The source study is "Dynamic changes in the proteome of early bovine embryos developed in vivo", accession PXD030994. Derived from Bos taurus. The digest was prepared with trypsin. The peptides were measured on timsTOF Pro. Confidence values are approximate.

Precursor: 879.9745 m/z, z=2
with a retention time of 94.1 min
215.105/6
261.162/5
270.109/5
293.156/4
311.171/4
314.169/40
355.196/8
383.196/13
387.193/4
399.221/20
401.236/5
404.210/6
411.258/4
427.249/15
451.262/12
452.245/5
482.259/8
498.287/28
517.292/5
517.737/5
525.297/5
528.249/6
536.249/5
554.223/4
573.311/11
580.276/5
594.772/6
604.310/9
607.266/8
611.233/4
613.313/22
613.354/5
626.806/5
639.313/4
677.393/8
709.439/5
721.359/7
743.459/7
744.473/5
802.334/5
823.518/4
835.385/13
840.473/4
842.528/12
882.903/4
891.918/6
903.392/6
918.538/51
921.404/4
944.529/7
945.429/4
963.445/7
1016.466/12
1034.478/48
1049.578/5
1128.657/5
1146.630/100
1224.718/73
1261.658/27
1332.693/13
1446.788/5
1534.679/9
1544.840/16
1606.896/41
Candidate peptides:
- DVVLADPMPSLAVYLR (prob. 0.99)
Modified residues: none | Chemical formula: C80H131N19O23S | Theoretical neutral mass: 1757.9386 Da | Explained intensity: 44% | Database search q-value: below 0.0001 | Stretches of unproven order: D1-V2, P9-V13, Y14-R16
Peaks accounted for:
215.105/6 = b2
261.162/5 = unknown
270.109/5 = unknown
293.156/4 = unknown
311.171/4 = unknown
314.169/40 = b3
355.196/8 = unknown
383.196/13 = unknown
387.193/4 = unknown
399.221/20 = internal VLAD
401.236/5 = unknown
404.210/6 = unknown
411.258/4 = unknown
427.249/15 = b4
451.262/12 = y3
452.245/5 = unknown
482.259/8 = unknown
498.287/28 = b5
517.292/5 = unknown
517.737/5 = unknown
525.297/5 = y9^2+
528.249/6 = unknown
536.249/5 = unknown
554.223/4 = unknown
573.311/11 = unknown
580.276/5 = unknown
594.772/6 = unknown
604.310/9 = unknown
607.266/8 = unknown
611.233/4 = unknown
613.313/22 = b6
613.354/5 = unknown
626.806/5 = unknown
639.313/4 = unknown
677.393/8 = unknown
709.439/5 = unknown
721.359/7 = unknown
743.459/7 = unknown
744.473/5 = unknown
802.334/5 = unknown
823.518/4 = unknown
835.385/13 = unknown
840.473/4 = unknown
842.528/12 = unknown
882.903/4 = unknown
891.918/6 = unknown
903.392/6 = unknown
918.538/51 = y8
921.404/4 = unknown
944.529/7 = unknown
945.429/4 = unknown
963.445/7 = unknown
1016.466/12 = unknown
1034.478/48 = unknown
1049.578/5 = y9
1128.657/5 = unknown
1146.630/100 = y10
1224.718/73 = unknown
1261.658/27 = y11
1332.693/13 = y12
1446.788/5 = unknown
1534.679/9 = unknown
1544.840/16 = y14
1606.896/41 = unknown